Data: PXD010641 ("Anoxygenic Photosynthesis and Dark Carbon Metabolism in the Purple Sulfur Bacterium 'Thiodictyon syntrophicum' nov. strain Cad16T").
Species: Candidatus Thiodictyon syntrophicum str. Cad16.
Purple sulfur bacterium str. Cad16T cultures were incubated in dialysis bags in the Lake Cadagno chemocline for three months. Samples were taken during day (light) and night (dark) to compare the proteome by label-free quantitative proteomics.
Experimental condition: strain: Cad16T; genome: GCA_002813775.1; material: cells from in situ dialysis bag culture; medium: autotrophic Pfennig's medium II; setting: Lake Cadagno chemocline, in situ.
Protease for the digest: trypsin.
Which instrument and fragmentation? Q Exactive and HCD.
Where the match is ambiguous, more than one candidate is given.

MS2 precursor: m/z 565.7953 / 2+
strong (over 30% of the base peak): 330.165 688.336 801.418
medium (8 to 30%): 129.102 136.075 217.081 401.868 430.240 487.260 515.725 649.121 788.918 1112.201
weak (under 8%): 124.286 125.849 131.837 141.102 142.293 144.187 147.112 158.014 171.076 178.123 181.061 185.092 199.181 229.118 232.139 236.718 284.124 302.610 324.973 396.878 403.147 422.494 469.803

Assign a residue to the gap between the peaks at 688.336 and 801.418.
The residue mass of leucine or isoleucine (L/I) is 113.084, which matches the gap of 113.082.

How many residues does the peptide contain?
The peptide has 11 residues.

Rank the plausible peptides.
  TDIISNGPASR | high, 99%

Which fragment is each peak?
688.336: y7
801.418: y8
330.165: b3
217.081: b2
430.240: y4
487.260: y5
229.118: internal-DI

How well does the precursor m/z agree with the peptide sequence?
The mass error is +2.9 ppm, as the calculated m/z is 565.7937.

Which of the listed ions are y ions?
y4, y5, y7 and y8.